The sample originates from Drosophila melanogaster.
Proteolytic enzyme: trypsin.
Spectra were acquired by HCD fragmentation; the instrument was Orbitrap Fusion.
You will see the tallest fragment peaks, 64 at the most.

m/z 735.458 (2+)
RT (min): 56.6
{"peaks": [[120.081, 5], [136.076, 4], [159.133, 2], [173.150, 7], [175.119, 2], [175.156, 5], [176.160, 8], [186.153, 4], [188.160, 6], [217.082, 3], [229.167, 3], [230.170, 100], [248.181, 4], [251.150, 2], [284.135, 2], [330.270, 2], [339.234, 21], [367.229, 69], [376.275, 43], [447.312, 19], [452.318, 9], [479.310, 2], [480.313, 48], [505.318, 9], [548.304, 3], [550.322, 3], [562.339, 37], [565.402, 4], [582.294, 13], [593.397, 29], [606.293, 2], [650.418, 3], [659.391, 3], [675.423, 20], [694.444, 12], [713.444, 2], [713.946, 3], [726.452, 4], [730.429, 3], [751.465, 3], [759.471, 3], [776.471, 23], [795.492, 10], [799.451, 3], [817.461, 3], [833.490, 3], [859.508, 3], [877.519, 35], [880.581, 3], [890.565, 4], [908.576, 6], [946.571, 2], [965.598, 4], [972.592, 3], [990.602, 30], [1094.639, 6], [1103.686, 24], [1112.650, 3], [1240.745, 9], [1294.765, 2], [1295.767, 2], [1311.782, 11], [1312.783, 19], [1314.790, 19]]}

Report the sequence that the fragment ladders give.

With a charge of 2+, the precursor at m/z 735.458 amounts to 1468.901 Da as a neutral molecule.

y-ion ladder, read starting at the C-terminus, from H2O plus a proton (19.018):
y1 376.275: +357.257 = K(+229.16)
y2 505.318: +129.043 = E
y3 562.339: +57.021 = G
y4 675.423: +113.084 = L/I
y5 776.471: +101.048 = T
y6 877.519: +101.048 = T
y7 990.602: +113.083 = L/I
y8 1103.686: +113.084 = L/I
Last y ion to MH+: 366.22 = H with the terminal +229.16

Stepping through the b ions from the N-terminus, beginning from a proton (1.007):
b1 367.229: +366.222 = H with the terminal +229.16
b2 480.313: +113.084 = L/I
b3 593.397: +113.084 = L/I
b4 694.444: +101.047 = T
b5 795.492: +101.048 = T
b6 908.576: +113.084 = L/I
b7 965.598: +57.022 = G
b8 1094.639: +129.041 = E
Interval from the last b ion to the full peptide (MH+ less H2O): 357.26 = K(+229.16)

The peptide assignment is [TMT6plex]-HLLTTLGEK[TMT6plex], for which the calculated mass is 1468.902 Da. The mass differences alone cannot distinguish L from I.

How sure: very strong, 99%
What each peak is:
- 230.170: intact tag
- 367.229: b1
- 480.313: b2
- 376.275: y1
- 562.339: y3
- 877.519: y6
- 990.602: y7
- 593.397: b3
- 1103.686: y8
- 776.471: y5
- 339.234: a1
- 675.423: y4
- 694.444: b4
- 795.492: b5
- 452.318: a2
- 505.318: y2
- 1094.639: b8
- 908.576: b6
- 890.565: b6-H2O
- 726.452: p-H2O++
- 965.598: b7
- 565.402: a3
- 859.508: y6-H2O
- 972.592: y7-H2O
- 880.581: a6